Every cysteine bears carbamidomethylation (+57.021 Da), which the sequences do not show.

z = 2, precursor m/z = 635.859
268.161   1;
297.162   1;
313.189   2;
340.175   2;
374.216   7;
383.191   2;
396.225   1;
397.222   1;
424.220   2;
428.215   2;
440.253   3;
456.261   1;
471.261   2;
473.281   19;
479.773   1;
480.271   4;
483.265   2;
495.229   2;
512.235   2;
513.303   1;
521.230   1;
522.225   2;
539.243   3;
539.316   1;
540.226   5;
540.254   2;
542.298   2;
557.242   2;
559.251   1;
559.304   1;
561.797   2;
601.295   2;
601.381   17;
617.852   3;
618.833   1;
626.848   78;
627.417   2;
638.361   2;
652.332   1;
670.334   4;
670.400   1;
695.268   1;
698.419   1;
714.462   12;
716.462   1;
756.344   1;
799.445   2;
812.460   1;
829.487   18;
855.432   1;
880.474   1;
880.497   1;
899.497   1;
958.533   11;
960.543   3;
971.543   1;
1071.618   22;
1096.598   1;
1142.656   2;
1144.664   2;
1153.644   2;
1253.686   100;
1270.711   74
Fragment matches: 313.189: b3 | 374.216: y3 | 424.220: b4-18 | 440.253: b8-18^2 | 456.261: y4-17 | 471.261: y8-17^2 | 473.281: y4 | 479.773: y8^2 | 539.243: b5-18 | 540.226: b5-17 | 601.381: y5 | 626.848: p-18^2 | 652.332: b6-18 | 670.334: b6 | 714.462: y6 | 812.460: y7-17 | 829.487: y7 | 880.474: b8-17 | 958.533: y8 | 1071.618: y9 | 1096.598: b10 | 1142.656: y10 | 1270.711: p
Rank 1: QALEDLKVQAR (0.99)
Modifications: none
Elemental formula: C54H95N17O18
Calculated mass: 1269.7041 Da
Intensity explained: 64%
Source protein: Thrombospondin type 3 repeat-containing protein (SAMN05444388_109118, A0A1M5S404)
Protein's organism: Flavobacterium johnsoniae
Neutral mass: 1269.703 Da
Termini: one end was not made by the enzyme
Stretches of unproven order: Q9-A10

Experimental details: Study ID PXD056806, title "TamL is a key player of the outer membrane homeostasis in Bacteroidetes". The sample material stems from Flavobacterium johnsoniae. Sample details: medium: CYE medium. Enzyme: trypsin. The instrument in this experiment was timsTOF Pro.